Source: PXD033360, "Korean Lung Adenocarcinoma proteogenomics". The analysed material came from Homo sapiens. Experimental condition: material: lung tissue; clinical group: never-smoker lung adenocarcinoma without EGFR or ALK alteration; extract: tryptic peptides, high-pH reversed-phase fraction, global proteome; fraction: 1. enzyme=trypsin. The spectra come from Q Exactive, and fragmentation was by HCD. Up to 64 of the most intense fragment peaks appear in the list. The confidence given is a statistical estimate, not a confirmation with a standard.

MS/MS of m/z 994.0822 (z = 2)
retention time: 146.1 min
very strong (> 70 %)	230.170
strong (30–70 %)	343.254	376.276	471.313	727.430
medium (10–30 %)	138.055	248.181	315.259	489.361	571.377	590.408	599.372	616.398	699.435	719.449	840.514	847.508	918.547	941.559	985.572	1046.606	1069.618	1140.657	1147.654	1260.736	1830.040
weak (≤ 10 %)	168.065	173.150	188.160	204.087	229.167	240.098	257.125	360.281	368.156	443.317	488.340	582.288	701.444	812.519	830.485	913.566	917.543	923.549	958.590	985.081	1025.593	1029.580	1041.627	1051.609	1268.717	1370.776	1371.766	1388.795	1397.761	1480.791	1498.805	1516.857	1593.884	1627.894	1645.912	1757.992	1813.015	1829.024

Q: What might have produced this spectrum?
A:
  (tmt)-LQQQLTQAQETLK(tmt): 0.99

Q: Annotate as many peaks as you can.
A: 230.170 = whole tag, 257.125 = int. QQ, 315.259 = a1, 343.254 = b1, 376.276 = y1, 443.317 = a2, 471.313 = b2, 489.361 = y2, 571.377 = a3, 590.408 = y3, 599.372 = b3, 699.435 = a4, 701.444 = y4-H2O, 719.449 = y4, 727.430 = b4, 812.519 = a5, 830.485 = y5-NH3, 840.514 = b5, 847.508 = y5, 913.566 = a6, 918.547 = y6, 923.549 = b6-H2O, 941.559 = b6, 985.081 = precursor-H2O++, 985.572 = precursor-NH3++, 1029.580 = y7-NH3, 1041.627 = a7, 1046.606 = y7, 1051.609 = b7-H2O, 1069.618 = b7, 1140.657 = b8, 1147.654 = y8, 1260.736 = y9, 1268.717 = b9, 1370.776 = y10-H2O, 1371.766 = y10-NH3, 1388.795 = y10, 1397.761 = b10, 1480.791 = b11-H2O, 1498.805 = b11, 1516.857 = y11, 1593.884 = b12-H2O, 1627.894 = y12-NH3

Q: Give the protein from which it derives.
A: Transducin beta-like protein 2 (TBL2, Q9Y4P3), residues 428 to 440.

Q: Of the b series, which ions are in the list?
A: b1, b2, b3, b4, b5, b6, b7, b8, b9, b10 and b11.

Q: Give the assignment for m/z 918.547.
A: m/z 918.547 is assigned as y6, that is, the last 6 residues (AQETLK), charge 1+.

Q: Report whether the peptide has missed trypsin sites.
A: Zero missed sites.